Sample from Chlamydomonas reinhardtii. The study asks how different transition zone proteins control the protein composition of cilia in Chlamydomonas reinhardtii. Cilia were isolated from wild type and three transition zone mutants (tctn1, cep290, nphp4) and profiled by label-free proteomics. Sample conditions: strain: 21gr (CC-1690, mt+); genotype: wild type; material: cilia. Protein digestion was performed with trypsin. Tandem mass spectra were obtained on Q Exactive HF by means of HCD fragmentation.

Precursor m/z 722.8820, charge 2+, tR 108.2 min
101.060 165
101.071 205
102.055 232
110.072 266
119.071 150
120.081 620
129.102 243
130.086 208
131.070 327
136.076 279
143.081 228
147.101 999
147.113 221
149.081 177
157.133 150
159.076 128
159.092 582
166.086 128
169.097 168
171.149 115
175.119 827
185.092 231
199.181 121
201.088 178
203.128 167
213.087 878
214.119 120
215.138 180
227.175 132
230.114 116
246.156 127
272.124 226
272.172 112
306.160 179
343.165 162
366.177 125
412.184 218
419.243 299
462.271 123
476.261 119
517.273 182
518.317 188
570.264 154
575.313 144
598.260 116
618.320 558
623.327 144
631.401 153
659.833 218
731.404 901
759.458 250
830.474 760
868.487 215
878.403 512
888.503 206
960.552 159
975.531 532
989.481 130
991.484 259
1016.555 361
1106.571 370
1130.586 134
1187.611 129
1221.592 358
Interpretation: VGTGNWVITLNDR
Match confidence: 0.99
Modified residues: none
Molecular formula: C63H101N19O20
Calculated mass: 1443.7470 Da
Precursor error: +1.7 ppm
Matched intensity: 29%
Cleavages seen: 8 of 12
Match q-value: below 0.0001
Neutral mass: 1443.749 Da
Assignments: 175.119: y1; 517.273: y4; 618.320: y5; 731.404: y6; 830.474: y7; 1016.555: y8; 1130.586: y9; 1187.611: y10; 412.184: b5-NH3; 598.260: b6-NH3; 129.102: a2; 159.092: Imm-W
Further peaks fit a co-eluting peptide: GAPDMSEQLVLMR (2+), giving 306.160: y2; 419.243: y3; 759.458: y6; 888.503: y7; 975.531: y8; 1106.571: y9; 1221.592: y10